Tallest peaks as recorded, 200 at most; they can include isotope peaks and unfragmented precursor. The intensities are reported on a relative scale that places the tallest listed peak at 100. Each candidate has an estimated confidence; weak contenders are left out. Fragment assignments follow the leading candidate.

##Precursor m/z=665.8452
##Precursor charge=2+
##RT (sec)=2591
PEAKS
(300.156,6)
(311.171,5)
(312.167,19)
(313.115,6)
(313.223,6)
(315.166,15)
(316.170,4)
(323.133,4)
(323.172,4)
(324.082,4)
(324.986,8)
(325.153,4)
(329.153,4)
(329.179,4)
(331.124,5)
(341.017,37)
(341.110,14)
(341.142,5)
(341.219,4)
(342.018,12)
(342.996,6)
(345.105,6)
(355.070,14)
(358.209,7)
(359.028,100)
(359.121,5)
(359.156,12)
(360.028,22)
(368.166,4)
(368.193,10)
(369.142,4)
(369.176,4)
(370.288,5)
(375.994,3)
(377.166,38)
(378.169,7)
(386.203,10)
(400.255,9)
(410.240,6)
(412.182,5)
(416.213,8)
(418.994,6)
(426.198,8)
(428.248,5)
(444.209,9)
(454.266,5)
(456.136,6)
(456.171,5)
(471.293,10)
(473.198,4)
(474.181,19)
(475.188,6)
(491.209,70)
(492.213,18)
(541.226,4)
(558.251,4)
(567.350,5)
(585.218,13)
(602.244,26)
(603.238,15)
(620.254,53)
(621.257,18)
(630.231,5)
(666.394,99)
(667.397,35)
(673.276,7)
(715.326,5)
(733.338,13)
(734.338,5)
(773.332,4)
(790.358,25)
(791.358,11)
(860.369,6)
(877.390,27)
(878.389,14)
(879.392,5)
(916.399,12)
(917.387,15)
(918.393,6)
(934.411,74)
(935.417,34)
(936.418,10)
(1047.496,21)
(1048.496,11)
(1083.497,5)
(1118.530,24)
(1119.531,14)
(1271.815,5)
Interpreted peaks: 377.166 y3 | 491.209 y4 | 620.254 y5 | 733.338 y6 | 790.358 y7 | 877.390 y8 | 934.411 y9 | 1047.496 y10 | 1118.530 y11 | 359.156 y3-H2O | 473.198 y4-H2O | 474.181 y4-NH3 | 602.244 y5-H2O | 715.326 y6-H2O | 773.332 y7-NH3 | 860.369 y8-NH3 | 916.399 y9-H2O | 917.387 y9-NH3 | 300.156 int(GIE) | 315.166 int(LGSG) | 329.179 int(ALGS) | 341.110 int(END-H2O) | 345.105 int(NDD) | 359.121 int(END) | 316.170 int(LGSG) iso1 | 378.169 y3 iso1 | 475.188 y4-NH3 iso1 | 492.213 y4 iso1 | 621.257 y5 iso1 | 734.338 y6 iso1 | 791.358 y7 iso1 | 878.389 y8 iso1 | 879.392 y8 iso2 | 918.393 y9-NH3 iso1 | 935.417 y9 iso1 | 936.418 y9 iso2 | 1048.496 y10 iso1 | 1119.531 y11 iso1
Best hit: VIALGSGIENDDK
Chance of being right: 99%
Elemental formula: C56H95N15O22
Monoisotopic mass: 1329.6776 Da
Precursor error: -1.3 ppm
Share of listed intensity explained: 53%
Neutral mass: 1329.676 Da

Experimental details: Experimental condition: organism: Homo sapiens; material: urine; clinical group: healthy; extract: strong anion exchange enriched chondroitin sulfate glycopeptides. Digest: trypsin. Spectra from Orbitrap Fusion, fragmentation method HCD.